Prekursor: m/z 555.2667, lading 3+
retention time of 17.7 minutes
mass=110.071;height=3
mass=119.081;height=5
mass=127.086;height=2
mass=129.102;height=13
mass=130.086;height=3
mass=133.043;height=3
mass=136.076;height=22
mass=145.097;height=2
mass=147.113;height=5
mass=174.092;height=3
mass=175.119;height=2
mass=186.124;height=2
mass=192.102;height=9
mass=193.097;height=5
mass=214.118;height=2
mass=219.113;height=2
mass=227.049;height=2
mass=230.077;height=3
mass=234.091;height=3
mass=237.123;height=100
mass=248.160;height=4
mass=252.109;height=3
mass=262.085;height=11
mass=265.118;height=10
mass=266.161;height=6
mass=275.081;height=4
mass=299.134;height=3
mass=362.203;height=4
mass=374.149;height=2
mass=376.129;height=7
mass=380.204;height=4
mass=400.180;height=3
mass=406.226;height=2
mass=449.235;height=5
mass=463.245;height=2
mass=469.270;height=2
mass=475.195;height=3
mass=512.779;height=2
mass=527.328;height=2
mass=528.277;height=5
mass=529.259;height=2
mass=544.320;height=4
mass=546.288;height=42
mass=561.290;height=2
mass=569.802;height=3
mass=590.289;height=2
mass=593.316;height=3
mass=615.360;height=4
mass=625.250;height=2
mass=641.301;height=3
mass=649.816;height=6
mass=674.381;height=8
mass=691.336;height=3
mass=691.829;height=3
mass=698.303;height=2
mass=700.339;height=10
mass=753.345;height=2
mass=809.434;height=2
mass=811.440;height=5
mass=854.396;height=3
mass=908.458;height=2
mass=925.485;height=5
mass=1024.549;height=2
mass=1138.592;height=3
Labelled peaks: 110.071 immonium H, 129.102 y1-H2O, 130.086 y1-NH3, 133.043 immonium C(cam), 136.076 immonium Y, 147.113 y1, 186.124 int(NV-CO), 214.118 int(NV), 234.091 int(TC(cam)-CO), 237.123 a2, 248.160 y2, 252.109 int(NH), 262.085 int(TC(cam)), 265.118 b2, 266.161 int(HK), 275.081 int(C(cam)N), 299.134 int(PSN), 362.203 y3, 374.149 int(C(cam)NV), 376.129 int(TC(cam)N), 380.204 int(NHK), 400.180 int(PSNT), 406.226 y7²⁺, 449.235 y4, 463.245 y8²⁺, 475.195 int(TC(cam)NV), 512.779 y9²⁺, 528.277 y5-H2O, 529.259 y5-NH3, 546.288 y5, 561.290 y10-NH3²⁺, 569.802 y10²⁺, 641.301 y11-NH3²⁺, 649.816 y11²⁺, 674.381 y6, 691.336 y12-H2O²⁺, 691.829 y12-NH3²⁺, 700.339 y12²⁺, 811.440 y7, 908.458 y8-NH3, 925.485 y8, 1024.549 y9, 1138.592 y10
Rank 1: TYTC(cam)NVNHKPSNTK
Certainty: high
PTMs: carbamidomethylation on C4 | Molecular formula: C69H110N22O24S | Monoisotopic mass: 1662.7784 Da | Error: -0.1 ppm | Matched intensity: 84% | Protein: Immunoglobulin heavy constant gamma 3 (IGHG3, P01860) | Protein positions: 80-93

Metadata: Sample source (organism): Homo sapiens. Conditions of this sample: clinical group: histologically normal; time: adult; material: gallbladder; extract: basic reversed-phase peptide fractionation; method: basic reversed-phase fractionation, LTQ Orbitrap Elite; fraction: 15. Dissociation method: HCD.